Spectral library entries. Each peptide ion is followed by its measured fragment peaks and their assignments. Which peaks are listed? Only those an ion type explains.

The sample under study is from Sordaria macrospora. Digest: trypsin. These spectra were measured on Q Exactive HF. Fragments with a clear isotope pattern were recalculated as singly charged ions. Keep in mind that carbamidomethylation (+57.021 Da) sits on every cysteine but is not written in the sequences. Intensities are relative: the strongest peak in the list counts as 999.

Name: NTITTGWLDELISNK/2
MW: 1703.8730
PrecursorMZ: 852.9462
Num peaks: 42
129.10 420 y_1-H2O+
130.09 174 y_1-NH3+
147.11 212 y_1+
159.09 223 W immonium
173.13 42 IS-CO internal
187.14 151 TI-CO internal
188.10 552 a_2+
197.13 117 TI-H2O internal
198.09 817 b_2-H2O+
199.07 96 b_2-NH3+
201.12 45 IS internal
202.08 31 SN internal
215.14 226 TI internal
216.10 999 b_2+
229.12 27 LD internal
244.11 34 GW internal
244.13 30 y_2-NH3+
245.08 37 DE internal
261.16 171 y_2+
298.17 77 TIT-H2O internal
311.17 530 b_3-H2O+
316.19 52 TIT internal
329.18 248 b_3+
331.16 41 y_3-NH3+
345.16 41 TGW internal
348.19 709 y_3+
358.16 87 LDE internal
412.22 90 b_4-H2O+
413.20 35 b_4-NH3+
430.23 92 b_4+
461.27 226 y_4+
471.24 49 LDEL internal
513.27 41 b_5-H2O+
544.24 27 WLDE internal
574.36 107 y_5+
703.40 117 y_6+
818.44 195 y_7+
931.51 272 y_8+
1117.59 54 y_9+
1174.62 177 y_10+
1275.65 150 y_11+
1376.71 302 y_12+
How sure: confident, 99%

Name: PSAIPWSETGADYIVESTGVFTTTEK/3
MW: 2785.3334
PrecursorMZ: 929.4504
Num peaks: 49
199.07 43 SE-H2O internal
201.12 134 VE-CO internal
203.10 18 TT internal
213.16 80 IV internal
217.08 15 SE internal
229.12 214 VE internal
231.12 15 y_4-NH3++
238.12 364 b_3-H2O+
244.09 19 GAD internal
249.12 44 FT internal
256.13 906 b_3+
258.14 112 y_2-H2O+
276.16 144 y_2+
284.14 153 PW internal
298.14 77 VES-H2O internal
316.15 35 VES internal
341.22 845 a_4+
345.14 61 TGAD internal
369.21 999 b_4+
371.17 52 PWS internal
377.20 287 y_3+
405.21 14 TGVF internal
460.24 35 y_4-H2O+
466.27 48 b_5+
478.25 327 y_4+
500.21 90 PWSE internal
579.30 331 y_5+
601.26 39 PWSET internal
652.35 136 b_6+
708.35 53 y_6-H2O+
726.37 585 y_6+
739.38 63 b_7+
825.44 204 y_7+
850.41 16 b_8-H2O+
868.42 92 b_8+
882.46 840 y_8+
965.49 20 y_9-H2O+
969.47 52 b_9+
983.51 302 y_9+
1052.53 30 y_10-H2O+
1070.54 507 y_10+
1097.52 45 b_11+
1181.58 100 y_11-H2O+
1199.58 246 y_11+
1212.56 538 b_12+
1298.65 173 y_12+
1357.60 73 b_13-H2O+
1375.62 464 b_13+
1488.70 120 b_14+
How sure: confident, 99%